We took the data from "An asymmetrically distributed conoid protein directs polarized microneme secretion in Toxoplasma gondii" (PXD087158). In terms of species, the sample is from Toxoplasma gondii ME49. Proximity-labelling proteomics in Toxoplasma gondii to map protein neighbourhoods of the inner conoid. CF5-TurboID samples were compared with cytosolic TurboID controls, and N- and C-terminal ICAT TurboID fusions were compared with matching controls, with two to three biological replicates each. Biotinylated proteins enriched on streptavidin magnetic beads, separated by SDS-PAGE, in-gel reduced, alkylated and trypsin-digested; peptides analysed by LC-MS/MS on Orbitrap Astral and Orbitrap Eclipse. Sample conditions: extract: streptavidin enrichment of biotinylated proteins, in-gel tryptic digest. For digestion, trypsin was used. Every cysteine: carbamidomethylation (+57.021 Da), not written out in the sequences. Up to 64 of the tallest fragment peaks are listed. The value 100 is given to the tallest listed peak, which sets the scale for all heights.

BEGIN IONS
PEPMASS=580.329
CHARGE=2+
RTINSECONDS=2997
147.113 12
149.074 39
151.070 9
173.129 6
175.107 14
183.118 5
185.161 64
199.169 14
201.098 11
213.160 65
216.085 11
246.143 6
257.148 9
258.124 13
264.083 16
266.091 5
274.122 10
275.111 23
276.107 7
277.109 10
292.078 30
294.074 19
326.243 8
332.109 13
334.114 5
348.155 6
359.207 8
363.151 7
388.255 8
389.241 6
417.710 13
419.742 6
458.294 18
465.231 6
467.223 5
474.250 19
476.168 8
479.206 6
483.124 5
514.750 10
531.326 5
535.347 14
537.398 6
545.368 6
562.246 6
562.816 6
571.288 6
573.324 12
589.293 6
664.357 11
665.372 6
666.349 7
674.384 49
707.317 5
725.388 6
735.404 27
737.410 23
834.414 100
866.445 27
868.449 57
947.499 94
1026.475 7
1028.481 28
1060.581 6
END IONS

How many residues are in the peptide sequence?
10 residues long.

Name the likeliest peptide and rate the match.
{"VLICTDVLAR": 0.99}

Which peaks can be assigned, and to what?
674.384 y6, 834.414 y7, 417.710 y7^2, 947.499 y8, 474.250 y8^2, 1060.581 y9, 213.160 b2, 326.243 b3, 185.161 a2
Further peaks fit a co-eluting peptide: MCMAEFLQK [z=2] - 147.113 y1, 292.078 b2, 388.255 y3, 735.404 y6, 866.445 y7, 1026.475 y8